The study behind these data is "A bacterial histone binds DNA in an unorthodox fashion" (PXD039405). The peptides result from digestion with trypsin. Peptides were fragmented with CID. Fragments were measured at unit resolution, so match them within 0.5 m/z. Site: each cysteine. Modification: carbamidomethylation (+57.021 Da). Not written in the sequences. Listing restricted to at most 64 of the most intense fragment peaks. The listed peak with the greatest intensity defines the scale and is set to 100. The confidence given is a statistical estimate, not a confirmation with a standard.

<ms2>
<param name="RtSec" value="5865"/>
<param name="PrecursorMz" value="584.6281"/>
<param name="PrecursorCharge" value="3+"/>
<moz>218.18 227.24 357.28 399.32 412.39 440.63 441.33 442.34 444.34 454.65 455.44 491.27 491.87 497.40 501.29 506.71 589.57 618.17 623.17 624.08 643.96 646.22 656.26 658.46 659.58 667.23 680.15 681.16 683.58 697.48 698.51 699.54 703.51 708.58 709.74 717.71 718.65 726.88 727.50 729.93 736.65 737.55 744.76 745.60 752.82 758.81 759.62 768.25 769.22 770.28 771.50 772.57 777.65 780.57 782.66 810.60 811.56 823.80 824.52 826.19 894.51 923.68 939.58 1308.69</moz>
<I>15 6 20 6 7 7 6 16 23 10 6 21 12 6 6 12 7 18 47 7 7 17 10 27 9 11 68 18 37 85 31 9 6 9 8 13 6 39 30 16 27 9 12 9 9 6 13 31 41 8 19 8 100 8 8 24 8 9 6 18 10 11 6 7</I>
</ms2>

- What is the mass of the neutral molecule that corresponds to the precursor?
  Neutral mass: 1750.862 Da; formula: (m/z − 1.00728) × 3.

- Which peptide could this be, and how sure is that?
  TPTSMYYHLTIPEAK
P(correct): 0.99

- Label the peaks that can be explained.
  218.18 = y2 | 412.39 = y10+++ | 444.34 = y4 | 454.65 = y8++ | 491.27 = b8++ | 618.17 = y10++ | 658.46 = y6 | 659.58 = y6 isotope | 683.58 = y11++ | 703.51 = b12++ | 726.88 = y12++ | 758.81 = b13-H2O++ | 768.25 = b13++ | 771.50 = y7 | 772.57 = y7 isotope | 777.65 = y13++ | 826.19 = y14++ | 1308.69 = b11

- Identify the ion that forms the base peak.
  At m/z 777.65 the ion is y13++, which denotes the last 13 residues (TSMYYHLTIPEAK), charge 2+.

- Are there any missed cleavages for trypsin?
  No.